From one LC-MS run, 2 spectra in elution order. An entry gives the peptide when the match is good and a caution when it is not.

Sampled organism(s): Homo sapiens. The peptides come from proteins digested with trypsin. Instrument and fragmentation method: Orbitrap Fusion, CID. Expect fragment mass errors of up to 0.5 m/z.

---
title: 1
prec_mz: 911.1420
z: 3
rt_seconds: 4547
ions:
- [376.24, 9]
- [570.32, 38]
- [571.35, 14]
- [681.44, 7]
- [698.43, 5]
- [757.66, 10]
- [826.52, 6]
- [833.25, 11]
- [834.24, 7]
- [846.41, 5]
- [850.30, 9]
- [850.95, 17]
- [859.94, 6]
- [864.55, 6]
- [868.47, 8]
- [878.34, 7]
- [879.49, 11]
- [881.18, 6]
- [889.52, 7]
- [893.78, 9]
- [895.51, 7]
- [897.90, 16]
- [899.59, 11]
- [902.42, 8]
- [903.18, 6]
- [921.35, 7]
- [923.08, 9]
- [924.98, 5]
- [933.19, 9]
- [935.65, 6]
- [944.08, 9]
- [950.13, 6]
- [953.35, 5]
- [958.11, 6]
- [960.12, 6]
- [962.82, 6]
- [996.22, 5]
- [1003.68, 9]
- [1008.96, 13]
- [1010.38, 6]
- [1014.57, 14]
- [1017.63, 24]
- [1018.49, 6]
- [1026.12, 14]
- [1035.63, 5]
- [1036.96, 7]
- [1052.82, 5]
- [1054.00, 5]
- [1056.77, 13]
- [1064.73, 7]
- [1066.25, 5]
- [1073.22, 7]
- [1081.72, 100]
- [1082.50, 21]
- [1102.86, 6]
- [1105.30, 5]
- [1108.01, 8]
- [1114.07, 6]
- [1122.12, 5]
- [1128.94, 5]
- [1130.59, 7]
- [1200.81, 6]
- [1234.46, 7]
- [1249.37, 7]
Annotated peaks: 376.24 y_1, 570.32 y_3, 571.35 y_3 isotope, 698.43 y_4, 826.52 y_5, 850.30 b_14-H2O++, 899.59 y_15-H2O++, 1008.96 b_17-NH3++ or b_17-H2O++, 1014.57 y_7, 1017.63 b_17++, 1081.72 b_18++, 1200.81 y_9, 1234.46 b_9
Ranked matches:
#1 [TMT6plex]-METTHSFGNPSISVSTQQPPK[TMT6plex] [probable, 90%]
Chemical formula: C113[13C]8H193N29[15N]2O38S; Cleavages seen: 7 of 20; Precursor neutral mass: 2730.404 Da

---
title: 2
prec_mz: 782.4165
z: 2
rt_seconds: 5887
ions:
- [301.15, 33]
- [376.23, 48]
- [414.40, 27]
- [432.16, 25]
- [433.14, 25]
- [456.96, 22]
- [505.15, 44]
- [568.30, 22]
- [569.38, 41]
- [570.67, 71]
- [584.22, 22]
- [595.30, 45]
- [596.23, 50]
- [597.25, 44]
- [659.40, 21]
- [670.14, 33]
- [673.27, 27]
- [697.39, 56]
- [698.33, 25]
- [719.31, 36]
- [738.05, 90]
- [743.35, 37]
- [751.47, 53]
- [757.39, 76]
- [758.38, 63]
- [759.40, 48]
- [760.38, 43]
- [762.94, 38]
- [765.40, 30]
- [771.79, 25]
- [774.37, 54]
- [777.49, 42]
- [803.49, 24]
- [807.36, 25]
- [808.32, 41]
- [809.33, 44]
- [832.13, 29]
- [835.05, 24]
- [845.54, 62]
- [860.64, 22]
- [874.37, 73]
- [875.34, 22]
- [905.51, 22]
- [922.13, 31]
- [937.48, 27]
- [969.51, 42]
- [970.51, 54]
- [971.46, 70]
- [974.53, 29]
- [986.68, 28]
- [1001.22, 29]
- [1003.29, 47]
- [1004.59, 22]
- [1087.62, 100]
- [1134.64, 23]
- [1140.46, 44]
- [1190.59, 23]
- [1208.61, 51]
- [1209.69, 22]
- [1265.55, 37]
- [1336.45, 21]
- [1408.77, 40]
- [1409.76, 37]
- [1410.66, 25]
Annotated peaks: 301.15 b_1, 376.23 y_1, 432.16 b_2, 595.30 b_3, 757.39 y_4, 807.36 b_5, 969.51 y_6, 970.51 b_6
Ranked matches:
#1 [TMT6plex]-AMYPDYFAK[TMT6plex] [favoured, 70%]
Precursor neutral mass: 1562.818 Da